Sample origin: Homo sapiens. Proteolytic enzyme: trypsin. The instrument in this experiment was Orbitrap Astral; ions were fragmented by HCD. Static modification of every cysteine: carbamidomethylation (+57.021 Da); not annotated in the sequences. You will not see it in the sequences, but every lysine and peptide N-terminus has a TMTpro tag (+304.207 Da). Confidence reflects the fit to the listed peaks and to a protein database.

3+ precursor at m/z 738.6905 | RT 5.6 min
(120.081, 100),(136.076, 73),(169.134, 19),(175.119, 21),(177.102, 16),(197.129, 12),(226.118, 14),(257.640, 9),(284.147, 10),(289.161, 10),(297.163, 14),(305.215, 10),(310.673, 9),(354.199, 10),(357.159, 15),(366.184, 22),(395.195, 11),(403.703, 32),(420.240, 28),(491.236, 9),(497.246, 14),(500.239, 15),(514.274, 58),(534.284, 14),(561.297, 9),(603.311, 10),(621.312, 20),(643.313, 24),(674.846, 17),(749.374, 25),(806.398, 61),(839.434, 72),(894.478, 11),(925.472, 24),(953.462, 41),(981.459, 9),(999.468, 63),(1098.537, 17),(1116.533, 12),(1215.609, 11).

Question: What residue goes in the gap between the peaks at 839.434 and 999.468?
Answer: With a residue mass of 160.031, cysteine (C) with carbamidomethylation matches the gap of 160.034.

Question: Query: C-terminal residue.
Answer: That is arginine (R).

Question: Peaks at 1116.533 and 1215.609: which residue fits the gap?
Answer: A residue mass of 99.068, that of valine (V), matches the observed gap of 99.076.

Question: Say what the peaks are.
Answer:
m/z 175.119: y_1 +R
m/z 289.161: y_2 +N
m/z 514.274: y_4 +PQ
m/z 257.640: y_4++
m/z 643.313: y_5 +E
m/z 839.434: y_7 +PV
m/z 999.468: y_8 +C
m/z 500.239: y_8++
m/z 1098.537: y_9 +V
m/z 420.240: b_1 +D
m/z 534.284: b_2 +N
m/z 621.312: b_3 +S
m/z 749.374: b_4 +Q
m/z 806.398: b_5 +G
m/z 953.462: b_6 +F
m/z 1116.533: b_7 +Y
m/z 1215.609: b_8 +V
m/z 497.246: y_4-NH3
m/z 981.459: y_8-H2O
m/z 491.236: y_8-H2O++
m/z 603.311: b_3-H2O
m/z 925.472: a_6
m/z 169.134: int. PV-CO
m/z 197.129: int. PV
m/z 226.118: int. PQ
m/z 357.159: int. VCP
m/z 120.081: imm(F)
m/z 136.076: imm(Y)
m/z 305.215: tag ion

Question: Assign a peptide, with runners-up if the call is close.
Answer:
1. DNSQGFYVCPVEPQNR	secure

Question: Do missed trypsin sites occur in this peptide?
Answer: Missed sites: 0.

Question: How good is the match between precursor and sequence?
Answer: The error is 0.0 ppm relative to the theoretical m/z of 738.6905.

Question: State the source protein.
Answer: Phosphoserine aminotransferase (PSAT1, Q9Y617), residues 283 to 298.

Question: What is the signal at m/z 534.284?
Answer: The peak at m/z 534.284 is assigned to b_2, which represents the first 2 residues (DN), charge 1+.